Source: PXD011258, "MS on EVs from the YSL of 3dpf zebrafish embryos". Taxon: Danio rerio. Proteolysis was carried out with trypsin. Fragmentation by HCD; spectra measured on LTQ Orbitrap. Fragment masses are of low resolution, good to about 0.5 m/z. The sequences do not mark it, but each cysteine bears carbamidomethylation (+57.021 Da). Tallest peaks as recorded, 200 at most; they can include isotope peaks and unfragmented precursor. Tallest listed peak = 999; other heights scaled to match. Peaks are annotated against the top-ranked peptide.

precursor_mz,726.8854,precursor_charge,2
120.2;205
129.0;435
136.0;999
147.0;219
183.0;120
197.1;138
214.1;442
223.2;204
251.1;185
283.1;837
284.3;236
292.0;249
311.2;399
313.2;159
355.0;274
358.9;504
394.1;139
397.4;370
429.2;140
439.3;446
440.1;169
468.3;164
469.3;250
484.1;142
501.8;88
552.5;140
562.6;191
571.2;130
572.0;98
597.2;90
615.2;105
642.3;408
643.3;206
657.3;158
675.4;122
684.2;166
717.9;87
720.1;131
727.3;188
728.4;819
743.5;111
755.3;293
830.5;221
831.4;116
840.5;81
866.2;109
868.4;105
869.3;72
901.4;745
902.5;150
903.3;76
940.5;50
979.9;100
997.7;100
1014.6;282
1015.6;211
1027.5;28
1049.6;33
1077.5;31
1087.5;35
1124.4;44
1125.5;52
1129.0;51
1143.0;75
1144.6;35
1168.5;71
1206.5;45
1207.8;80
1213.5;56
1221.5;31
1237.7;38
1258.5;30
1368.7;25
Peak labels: 147.0 = y1 +K | 397.4 = y3 +HI | 468.3 = y4 +A | 743.5 = y7 +GAF | 830.5 = y8 +S | 901.4 = y9 +A | 1014.6 = y10 +L | 311.2 = b2 +FY | 439.3 = b3 +Q | 1125.5 = y11-NH3 | 283.1 = a2 | 717.9 = p-H2O²⁺ | 136.0 = immonium Y | 440.1 = b3+i | 831.4 = y8+i | 902.5 = y9+i | 1015.6 = y10+i
Best candidate: FYQLASGAFAHIK (confidence 99%)
Modifications: none
Calculated monoisotopic mass: 1451.7561 Da
Mass error: +0.1 ppm
Matched intensity: 39%
Bonds covered: 8 of 12
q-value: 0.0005
Species: Danio rerio
Neutral mass: 1451.756 Da
Residues whose order the peaks leave open: F1-Y2, G7-F9, H11-I12